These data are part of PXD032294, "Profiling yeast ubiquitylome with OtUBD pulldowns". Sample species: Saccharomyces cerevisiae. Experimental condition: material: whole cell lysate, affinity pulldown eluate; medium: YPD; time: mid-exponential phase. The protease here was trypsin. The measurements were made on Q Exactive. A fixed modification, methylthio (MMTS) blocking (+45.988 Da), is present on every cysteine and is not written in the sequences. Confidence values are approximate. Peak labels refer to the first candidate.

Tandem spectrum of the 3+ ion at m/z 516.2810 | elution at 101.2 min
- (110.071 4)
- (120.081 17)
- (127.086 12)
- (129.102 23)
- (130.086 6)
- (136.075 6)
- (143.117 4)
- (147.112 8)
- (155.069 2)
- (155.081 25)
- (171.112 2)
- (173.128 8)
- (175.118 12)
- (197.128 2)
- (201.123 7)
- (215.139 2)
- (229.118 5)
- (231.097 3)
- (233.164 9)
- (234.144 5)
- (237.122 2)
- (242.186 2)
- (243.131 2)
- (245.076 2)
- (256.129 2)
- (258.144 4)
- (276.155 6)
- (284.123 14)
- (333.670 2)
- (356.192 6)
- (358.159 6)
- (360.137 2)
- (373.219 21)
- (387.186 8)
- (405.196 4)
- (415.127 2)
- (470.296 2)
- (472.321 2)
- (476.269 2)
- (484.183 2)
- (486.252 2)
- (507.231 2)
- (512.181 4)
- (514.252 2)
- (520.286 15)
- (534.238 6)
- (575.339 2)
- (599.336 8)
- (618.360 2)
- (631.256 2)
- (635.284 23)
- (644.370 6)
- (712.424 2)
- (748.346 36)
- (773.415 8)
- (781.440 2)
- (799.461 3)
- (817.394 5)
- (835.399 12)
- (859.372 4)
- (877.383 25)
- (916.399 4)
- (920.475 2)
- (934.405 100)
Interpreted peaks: {"y1-H2O": 129.102, "y1-NH3": 130.086, "y1": 147.112, "b2": 242.186, "y2-H2O": 258.144, "y2": 276.155, "y3-H2O": 387.186, "y3": 405.196, "b4": 470.296, "y4": 534.238, "b5": 599.336, "y5": 635.284, "b6": 712.424, "b7-H2O": 781.440, "b7": 799.461, "y7-H2O": 817.394, "y7": 835.399}
Sequences that fit:
#1 LKLDEISLTEEEK | 99%
Modified residues: none
Explained intensity: 23%
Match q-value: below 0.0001
From protein: CTP synthase 1 (URA7, P28274)
Residues: 268-280
Taxon: Saccharomyces cerevisiae
Residues whose order the peaks leave open: L1-K2, L3-D4